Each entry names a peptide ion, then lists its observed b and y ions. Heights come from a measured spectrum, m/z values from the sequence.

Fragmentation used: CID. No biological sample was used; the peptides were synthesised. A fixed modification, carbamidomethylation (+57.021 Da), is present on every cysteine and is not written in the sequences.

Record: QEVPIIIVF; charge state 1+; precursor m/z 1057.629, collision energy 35
357.177 (52) b3; 378.239 (7) y3; 454.230 (14) b4; 491.323 (23) y4; 567.314 (59) b5;
604.407 (6) y5; 680.398 (266) b6; 701.460 (382) y6; 793.482 (619) b7; 800.528 (77) y7;
892.550 (999) b8; 929.571 (3) y8

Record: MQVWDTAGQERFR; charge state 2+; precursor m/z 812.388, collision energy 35
260.106 (140) b2; 322.187 (98) y2; 359.175 (149) b3; 396.709 (18) y6(2+); 432.228 (37) y7(2+);
478.288 (162) y3; 482.752 (999) y8(2+); 540.265 (60) y9(2+); 545.254 (35) b4; 607.331 (32) y4;
633.305 (40) y10(2+); 660.281 (135) b5; 682.839 (115) y11(2+); 725.333 (10) b12(2+); 735.390 (18) y5;
746.868 (20) y12(2+); 761.329 (22) b6; 792.411 (77) y6; 832.366 (20) b7; 863.448 (51) y7;
889.387 (9) b8; 964.496 (512) y8; 1017.446 (12) b9; 1079.523 (46) y9; 1146.488 (39) b10;
1265.602 (31) y10; 1302.590 (60) b11; 1364.671 (15) y11; 1449.658 (70) b12; 1492.729 (1) y12

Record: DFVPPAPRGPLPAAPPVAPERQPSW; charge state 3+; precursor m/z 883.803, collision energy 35
263.103 (17) b2; 292.129 (4) y2; 337.174 (4) y5(2+); 362.171 (34) b3; 389.182 (18) y3;
450.222 (12) y7(2+); 459.224 (4) b4; 469.248 (3) b9(2+); 517.241 (4) y4; 535.275 (3) y9(2+);
556.277 (2) b5; 574.317 (9) b11(2+); 583.801 (15) y10(2+); 627.314 (13) b6; 632.328 (999) y11(2+);
658.362 (18) b13(2+); 667.846 (60) y12(2+); 673.342 (17) y5; 693.880 (142) b14(2+); 724.366 (14) b7;
742.406 (85) b15(2+); 751.891 (86) y14(2+); 790.933 (25) b16(2+); 802.384 (13) y6; 808.433 (16) y15(2+);
840.467 (61) b17(2+); 856.960 (87) y16(2+); 875.986 (23) b18(2+); 899.437 (171) y7; 924.512 (8) b19(2+);
937.489 (3) b9; 963.521 (5) y18(2+); 970.474 (44) y8; 989.033 (7) b20(2+); 1012.047 (58) y19(2+);
1034.542 (16) b10; 1047.566 (13) y20(2+); 1067.084 (12) b21(2+); 1069.542 (8) y9; 1096.092 (62) y21(2+);
1131.113 (117) b22(2+); 1144.619 (740) y22(2+); 1147.626 (45) b11; 1166.595 (58) y10; 1223.156 (40) b24(2+);
1244.679 (4) b12; 1263.648 (116) y11; 1267.687 (4) y24(2+); 1315.716 (19) b13; 1334.685 (5) y12;
1386.753 (273) b14; 1405.722 (1) y13; 1483.806 (1) b15; 1502.775 (2) y14; 1679.927 (3) b17;
1750.964 (2) b18

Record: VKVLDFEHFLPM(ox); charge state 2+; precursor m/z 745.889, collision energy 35
228.171 (37) b2; 263.106 (498) y2; 327.239 (25) b3; 376.190 (212) y3; 395.184 (23) y6(2+);
416.234 (29) b7(2+); 440.323 (154) b4; 523.258 (31) y4; 526.231 (131) y8(2+); 555.350 (186) b5;
558.298 (38) b9(2+); 582.773 (28) y9(2+); 632.308 (37) y10(2+); 660.317 (99) y5; 663.366 (443) b11(2+);
702.419 (117) b6; 789.360 (54) y6; 831.461 (80) b7; 936.428 (235) y7; 968.520 (44) b8;
1051.455 (111) y8; 1115.588 (305) b9; 1164.539 (78) y9; 1228.672 (999) b10; 1263.608 (96) y10;
1325.725 (36) b11

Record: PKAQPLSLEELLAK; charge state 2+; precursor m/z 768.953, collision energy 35
218.150 (6) y2; 226.155 (54) b2; 297.192 (49) b3; 331.234 (25) y3; 408.247 (126) y7(2+);
418.255 (2) b8(2+); 425.251 (151) b4; 444.318 (55) y4; 508.305 (5) y9(2+); 522.303 (14) b5;
547.298 (20) b10(2+); 556.832 (16) y10(2+); 573.361 (65) y5; 603.840 (48) b11(2+); 635.388 (55) b6;
656.380 (14) y12(2+); 660.382 (42) b12(2+); 695.901 (39) b13(2+); 702.403 (55) y6; 720.427 (193) y13(2+);
722.420 (63) b7; 815.487 (49) y7; 835.504 (42) b8; 902.519 (100) y8; 964.546 (53) b9;
1015.603 (38) y9; 1093.589 (65) b10; 1112.656 (999) y10; 1206.673 (62) b11; 1240.715 (112) y11;
1311.752 (400) y12; 1319.757 (113) b12; 1390.794 (62) b13; 1439.847 (5) y13

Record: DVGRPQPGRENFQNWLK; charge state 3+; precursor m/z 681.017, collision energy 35
215.103 (17) b2; 260.197 (44) y2; 263.143 (6) b5(2+); 272.124 (9) b3; 280.663 (1) y4(2+);
327.172 (6) b6(2+); 404.209 (9) b8(2+); 418.227 (3) y6(2+); 428.225 (54) b4; 446.276 (39) y3;
475.248 (4) y7(2+); 482.260 (28) b9(2+); 525.278 (11) b5; 546.781 (51) b10(2+); 560.319 (54) y4;
603.802 (68) b11(2+); 646.331 (59) y10(2+); 653.337 (121) b6; 688.378 (7) y5; 694.857 (20) y11(2+);
741.366 (248) b13(2+); 750.389 (45) b7; 758.886 (13) y12(2+); 798.387 (947) b14(2+); 807.411 (318) b8;
807.413 (318) y13(2+); 835.446 (44) y6; 891.427 (827) b15(2+); 947.969 (999) b16(2+); 963.508 (8) y16(2+);
963.512 (8) b9; 1078.532 (20) y8; 1092.554 (3) b10; 1388.707 (2) y11

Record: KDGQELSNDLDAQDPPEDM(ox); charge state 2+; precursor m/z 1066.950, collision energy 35
301.151 (1) b3; 410.123 (3) y3; 429.209 (4) b4; 494.223 (2) b9(2+); 507.176 (78) y4;
558.252 (16) b5; 604.228 (999) y5; 608.278 (1) b11(2+); 671.336 (63) b6; 707.826 (2) b13(2+);
719.255 (166) y6; 758.368 (27) b7; 765.339 (2) b14(2+); 813.866 (4) b15(2+); 847.314 (49) y7;
872.411 (35) b8; 918.351 (108) y8; 926.913 (53) b17(2+); 984.427 (138) b18(2+); 987.438 (60) b9;
1033.378 (47) y9; 1100.522 (87) b10; 1146.462 (24) y10; 1215.549 (154) b11; 1261.489 (15) y11;
1286.586 (89) b12; 1375.532 (19) y12; 1414.645 (209) b13; 1462.564 (44) y13; 1529.671 (969) b14;
1575.648 (16) y14; 1626.724 (21) b15; 1704.691 (6) y15; 1723.777 (1) b16; 1832.749 (1) y16;
1852.820 (7) b17; 1889.771 (5) y17; 1967.846 (2) b18

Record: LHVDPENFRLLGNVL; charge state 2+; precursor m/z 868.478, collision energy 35
251.150 (80) b2; 345.213 (1) y3; 350.219 (152) b3; 402.235 (7) y4; 403.196 (1) b7(2+);
465.246 (369) b4; 466.290 (53) y8(2+); 515.319 (8) y5; 523.311 (2) y9(2+); 554.780 (6) b9(2+);
562.298 (7) b5; 587.833 (1) y10(2+); 611.322 (33) b10(2+); 628.403 (19) y6; 636.359 (12) y11(2+);
667.864 (93) b11(2+); 691.341 (34) b6; 696.375 (30) b12(2+); 753.397 (236) b13(2+); 784.504 (53) y7;
802.931 (985) b14(2+); 805.384 (39) b7; 811.936 (230) y14(2+); 931.572 (51) y8; 952.452 (41) b8;
1045.615 (65) y9; 1108.553 (38) b9; 1174.658 (21) y10; 1221.637 (47) b10; 1271.711 (999) y11;
1334.722 (85) b11; 1386.738 (356) y12; 1391.743 (18) b12; 1485.806 (376) y13; 1505.786 (5) b13;
1604.854 (1) b14; 1622.865 (1) y14

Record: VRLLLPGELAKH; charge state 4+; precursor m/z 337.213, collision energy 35
128.592 (1) b2(2+); 142.589 (1) y2(2+); 156.077 (8) y1; 156.769 (1) y4(3+); 178.108 (1) y3(2+);
185.134 (1) b3(2+); 199.783 (1) y5(3+); 218.790 (1) y6(3+); 234.650 (2) y4(2+); 241.676 (17) b4(2+);
251.141 (110) y7(3+); 256.177 (19) b2; 284.172 (150) y2; 288.836 (11) y8(3+); 298.218 (309) b5(2+);
299.171 (13) y5(2+); 327.682 (29) y6(2+); 346.745 (3) b6(2+); 355.209 (5) y3; 364.225 (3) y10(3+);
369.261 (12) b3; 376.208 (999) y7(2+); 416.259 (3) y11(3+); 432.751 (47) y8(2+); 468.293 (2) y4;
482.345 (104) b4; 489.293 (1) y9(2+); 496.319 (4) b9(2+); 531.837 (1) b10(2+); 545.835 (1) y10(2+);
595.429 (38) b5; 597.336 (4) y5; 654.357 (1) y6

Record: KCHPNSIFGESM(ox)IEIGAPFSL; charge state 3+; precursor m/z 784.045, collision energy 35
219.134 (1) y2; 289.133 (1) b2; 319.147 (1) b5(2+); 366.202 (5) y3; 419.205 (13) b7(2+);
426.192 (3) b3; 463.255 (174) y4; 492.740 (10) b8(2+); 521.250 (3) b9(2+); 523.245 (3) b4;
534.292 (17) y5; 585.772 (46) b10(2+); 591.314 (36) y6; 637.287 (6) b5; 702.805 (37) b12(2+);
704.398 (47) y7; 724.320 (7) b6; 759.347 (60) b13(2+); 823.869 (69) b14(2+); 833.440 (17) y8;
837.404 (11) b7; 880.411 (162) b15(2+); 908.921 (55) b16(2+); 944.440 (999) b17(2+); 946.524 (41) y9;
984.472 (7) b8; 992.966 (23) b18(2+); 1041.493 (1) b9; 1066.501 (451) b19(2+); 1093.560 (4) y10;
1110.017 (206) b20(2+); 1170.536 (2) b10; 1180.592 (13) y11; 1257.568 (2) b11; 1309.634 (4) y12;
1366.656 (6) y13; 1404.604 (1) b12; 1513.724 (3) y14; 1626.808 (1) y15

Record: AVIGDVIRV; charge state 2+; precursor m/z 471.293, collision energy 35
171.113 (263) b2; 274.187 (183) y2; 284.197 (187) b3; 301.187 (1) y5(2+); 341.218 (72) b4;
386.240 (999) y7(2+); 387.271 (189) y3; 412.753 (833) b8(2+); 435.774 (21) y8(2+); 456.245 (72) b5;
486.340 (84) y4; 555.314 (122) b6; 601.367 (142) y5; 658.388 (589) y6; 668.398 (120) b7;
771.472 (739) y7; 824.499 (96) b8; 870.541 (1) y8

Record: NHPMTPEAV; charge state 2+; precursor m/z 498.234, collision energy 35
189.123 (72) y2; 252.109 (13) b2; 291.129 (1) b5(2+); 318.166 (4) y3; 339.655 (5) b6(2+);
349.162 (1) b3; 404.176 (53) b7(2+); 415.219 (270) y4; 439.695 (999) b8(2+); 480.202 (109) b4;
516.266 (21) y5; 581.250 (305) b5; 647.307 (1) y6; 678.303 (2) b6; 744.360 (11) y7;
807.345 (233) b7; 878.383 (270) b8; 881.419 (1) y8

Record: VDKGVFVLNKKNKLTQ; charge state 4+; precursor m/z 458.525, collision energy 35
147.076 (25) y1; 172.102 (2) b3(2+); 215.103 (42) b2; 244.485 (19) y6(3+); 245.155 (9) y4(2+);
248.124 (24) y2; 250.147 (14) b5(2+); 287.184 (109) y7(3+); 302.177 (10) y5(2+); 323.682 (69) b6(2+);
325.198 (18) y8(3+); 343.198 (19) b3; 361.208 (10) y3; 362.893 (151) y9(3+); 366.224 (31) y6(2+);
373.216 (62) b7(2+); 395.915 (221) y10(3+); 400.219 (37) b4; 410.252 (18) b11(3+); 429.758 (20) b8(2+);
430.272 (57) y7(2+); 444.938 (597) y11(3+); 448.266 (85) b12(3+); 477.961 (71) y12(3+); 486.779 (22) b9(2+);
487.293 (379) y8(2+); 489.303 (26) y4; 499.287 (156) b5; 528.659 (48) b14(3+); 539.666 (473) y14(3+);
543.835 (999) y9(2+); 550.827 (11) b10(2+); 562.342 (299) b15(3+); 593.369 (588) y10(2+); 603.346 (45) y5;
614.874 (29) b11(2+); 646.356 (332) b6; 666.904 (270) y11(2+); 671.896 (7) b12(2+); 716.438 (10) y12(2+);
731.441 (31) y6; 735.943 (24) b13(2+); 745.424 (208) b7; 792.485 (2) b14(2+); 858.508 (5) b8;
859.536 (6) y7; 972.551 (3) b9; 973.579 (2) y8; 1086.663 (1) y9